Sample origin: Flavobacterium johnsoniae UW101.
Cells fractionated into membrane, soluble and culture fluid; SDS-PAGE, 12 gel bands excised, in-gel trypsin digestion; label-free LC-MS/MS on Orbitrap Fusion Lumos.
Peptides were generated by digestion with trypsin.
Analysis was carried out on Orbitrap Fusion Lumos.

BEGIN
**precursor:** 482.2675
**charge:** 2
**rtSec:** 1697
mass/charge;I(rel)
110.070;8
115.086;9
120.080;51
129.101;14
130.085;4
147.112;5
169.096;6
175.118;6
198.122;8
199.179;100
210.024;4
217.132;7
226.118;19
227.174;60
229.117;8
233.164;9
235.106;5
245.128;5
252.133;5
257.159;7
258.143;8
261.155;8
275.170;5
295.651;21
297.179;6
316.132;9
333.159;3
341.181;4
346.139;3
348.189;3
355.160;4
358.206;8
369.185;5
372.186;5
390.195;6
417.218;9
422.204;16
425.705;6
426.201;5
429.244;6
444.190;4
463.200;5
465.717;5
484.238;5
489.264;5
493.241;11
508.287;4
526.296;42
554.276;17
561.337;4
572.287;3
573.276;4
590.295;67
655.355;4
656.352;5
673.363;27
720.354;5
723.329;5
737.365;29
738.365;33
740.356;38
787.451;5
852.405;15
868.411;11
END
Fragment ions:
y1+ +K	147.112
y2+ +Q	275.170
y3+ +M[Oxidation]	422.204
y4+ +A	493.241
y5+ +P	590.295
y5++	295.651
y6+ +F	737.365
y6++	369.185
b2+ +IL	227.174
y1-H2O+	129.101
y1-NH3+	130.085
y2-H2O+	257.159
y2-NH3+	258.143
y3-CH4SO+	358.206
y4-CH4SO+	429.244
y5-CH4SO+	526.296
y6-CH4SO+	673.363
y7-NH3++	417.218
a2+	199.179
internal PA	169.096
internal FP-CO	217.132
internal FP	245.128
internal PAM[Oxidation]	316.132
internal PAM[Oxidation]Q	444.190
internal FPAM[Oxidation]	463.200
imm F	120.080
First choice: ILFPAM[Oxidation]QK (confidence 0.99)
Modified residues: oxidation on M6 | Elemental formula: C45H74N10O11S | Calculated mass: 962.5259 Da | Bond coverage: 6 of 7 | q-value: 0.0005 | Neutral mass: 962.520 Da